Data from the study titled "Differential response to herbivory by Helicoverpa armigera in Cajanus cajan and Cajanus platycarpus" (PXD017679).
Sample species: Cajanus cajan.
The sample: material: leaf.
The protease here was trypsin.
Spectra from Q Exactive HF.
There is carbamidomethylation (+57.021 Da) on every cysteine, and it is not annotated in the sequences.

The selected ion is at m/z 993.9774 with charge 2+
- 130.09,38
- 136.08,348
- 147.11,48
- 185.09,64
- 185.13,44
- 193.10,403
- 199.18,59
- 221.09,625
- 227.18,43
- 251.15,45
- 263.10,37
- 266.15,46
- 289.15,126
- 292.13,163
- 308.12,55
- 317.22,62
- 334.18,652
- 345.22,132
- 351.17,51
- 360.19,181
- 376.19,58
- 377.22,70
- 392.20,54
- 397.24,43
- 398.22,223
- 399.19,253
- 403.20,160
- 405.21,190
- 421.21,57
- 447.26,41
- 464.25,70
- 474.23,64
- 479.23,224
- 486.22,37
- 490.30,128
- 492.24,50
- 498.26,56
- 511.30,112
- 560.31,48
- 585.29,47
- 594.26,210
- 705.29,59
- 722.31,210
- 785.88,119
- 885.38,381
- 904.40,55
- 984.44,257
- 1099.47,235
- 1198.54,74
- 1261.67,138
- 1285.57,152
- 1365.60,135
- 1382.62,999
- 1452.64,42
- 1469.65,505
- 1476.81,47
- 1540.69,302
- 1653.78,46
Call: GYLLASPAVDTYQDTNMK
Probability: 0.90
Molecular formula: C87H135N21O30S | Monoisotopic mass: 1985.9404 Da | Mass error: -0.1 ppm | Matched intensity: 51% | Backbone bonds with an ion: 8 of 17 | Protein match: Serine carboxypeptidase-like 4 (KK1_040822, A0A151R5Y0) | Residues: 112-129 | Protein's organism: Cajanus cajan | Measured neutral mass: 1985.940 Da | Order not fixed by the main ion series: G1-Y2, A8-T15, N16-M17
Annotation:
m/z 130.09: y1-NH3
m/z 136.08: Imm-Y
m/z 147.11: y1
m/z 185.09: int SP
m/z 185.13: int LA
m/z 193.10: a2
m/z 199.18: int LL-CO
m/z 221.09: b2
m/z 227.18: int LL
m/z 292.13: int YQ
m/z 334.18: b3
m/z 392.20: y3
m/z 447.26: b4
m/z 1285.57: y11
m/z 1365.60: y12-NH3
m/z 1382.62: y12
m/z 1469.65: y13
m/z 1540.69: y14
m/z 1653.78: y15